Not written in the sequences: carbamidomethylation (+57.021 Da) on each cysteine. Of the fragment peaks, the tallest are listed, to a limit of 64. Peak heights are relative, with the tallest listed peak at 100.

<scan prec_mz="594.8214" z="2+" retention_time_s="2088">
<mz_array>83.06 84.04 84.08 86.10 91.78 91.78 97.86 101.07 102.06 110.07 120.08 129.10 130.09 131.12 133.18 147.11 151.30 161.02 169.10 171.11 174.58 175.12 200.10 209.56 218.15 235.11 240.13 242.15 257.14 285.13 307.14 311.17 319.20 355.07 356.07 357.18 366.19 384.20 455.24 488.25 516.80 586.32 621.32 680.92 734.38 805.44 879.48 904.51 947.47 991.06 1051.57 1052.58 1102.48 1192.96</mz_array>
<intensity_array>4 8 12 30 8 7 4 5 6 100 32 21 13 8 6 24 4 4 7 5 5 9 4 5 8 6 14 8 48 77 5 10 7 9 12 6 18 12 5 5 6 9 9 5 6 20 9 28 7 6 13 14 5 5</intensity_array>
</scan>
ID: HFVALSTNTAK
Chance of being right: 99%
Molecular formula: C53H85N15O16 | Monoisotopic mass: 1187.6299 Da | Precursor mass error: -1.4 ppm | Backbone bonds with an ion: 8 of 10 | Neutral mass: 1187.628 Da
What each peak is: 84.08 [imm(K-17)], 86.10 [imm(L/I)], 110.07 [imm(H)], 120.08 [imm(F)], 129.10 [y1-18], 130.09 [y1-17], 147.11 [y1], 171.11 [internal VA], 218.15 [y2], 257.14 [a2], 285.13 [b2], 319.20 [y3], 366.19 [b3-18], 384.20 [b3], 455.24 [b4], 586.32 [prec-17^2], 621.32 [y6], 805.44 [y8], 904.51 [y9], 1051.57 [y10], 1052.58 [y10 13C]

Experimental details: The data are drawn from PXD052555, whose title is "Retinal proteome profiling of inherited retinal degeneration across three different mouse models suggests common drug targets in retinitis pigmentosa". Material from Mus musculus was analysed. Frozen retinas ground in liquid nitrogen, lysed in SDC buffer, reduced with TCEP, alkylated with chloroacetamide, digested with Lys-C and trypsin, desalted on C18; label-free DDA LC-MS/MS on Q Exactive, MaxQuant/MaxLFQ quantification. Recorded for this sample: material: retina; genotype: wild type; health: healthy; time: postnatal day 38; setting: dark rearing to postnatal day 28, then cyclic light rearing for 9 days; sex: male. The enzyme used for digestion was trypsin. Acquisition details: instrument Q Exactive, fragmentation HCD.